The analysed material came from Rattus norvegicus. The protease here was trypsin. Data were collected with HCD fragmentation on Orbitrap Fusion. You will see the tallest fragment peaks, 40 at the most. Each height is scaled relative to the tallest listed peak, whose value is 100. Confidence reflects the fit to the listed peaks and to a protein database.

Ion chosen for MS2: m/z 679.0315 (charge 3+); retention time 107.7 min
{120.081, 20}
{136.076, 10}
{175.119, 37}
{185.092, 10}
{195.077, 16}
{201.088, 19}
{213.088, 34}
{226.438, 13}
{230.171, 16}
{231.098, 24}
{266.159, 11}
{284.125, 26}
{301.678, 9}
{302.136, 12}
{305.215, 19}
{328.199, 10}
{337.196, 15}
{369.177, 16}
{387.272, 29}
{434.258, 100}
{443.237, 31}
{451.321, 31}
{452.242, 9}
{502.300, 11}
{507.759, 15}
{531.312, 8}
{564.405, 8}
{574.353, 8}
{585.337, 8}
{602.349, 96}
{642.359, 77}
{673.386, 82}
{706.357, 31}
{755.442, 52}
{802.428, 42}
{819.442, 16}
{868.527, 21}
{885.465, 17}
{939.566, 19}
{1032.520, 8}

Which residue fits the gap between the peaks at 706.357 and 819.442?
Measured gap 113.085 versus residue mass 113.084: a match to leucine or isoleucine (L/I).

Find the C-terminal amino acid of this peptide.
Arginine, symbol R.

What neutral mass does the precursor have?
2034.073 Da, from (m/z − 1.00728) × 3.

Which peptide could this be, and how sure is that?
[+304.2071]-EPAAETEALLGM[+15.9949]DLVR (prob. 99%)

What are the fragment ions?
434.258 (b1); 602.349 (b3); 673.386 (b4); 642.359 (y6-CH4SO); 755.442 (y7-CH4SO); 802.428 (b5); 175.119 (y1); 213.088 (int(ET-H2O)); 706.357 (y6); 387.272 (y3); 284.125 (int(AET-H2O)); 231.098 (int(ET)); 868.527 (y8-CH4SO); 305.215 (whole tag); 939.566 (y9-CH4SO); 201.088 (int(AE)); 885.465 (b6-H2O); 369.177 (int(PAAE)); 819.442 (y7); 302.136 (int(AET)); 502.300 (y4); 585.337 (y5-CH4SO); 531.312 (b2); 1032.520 (b7); 574.353 (a3)

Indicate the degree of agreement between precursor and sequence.
m/z (calc) = 679.0282; error = +4.8 ppm.

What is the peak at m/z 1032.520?
Assignment for m/z 1032.520: b7, i.e. the first 7 residues (EPAAETE), charge 1+.

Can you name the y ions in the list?
y1, y3, y4, y6 and y7.

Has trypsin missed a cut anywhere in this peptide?
Count: 0.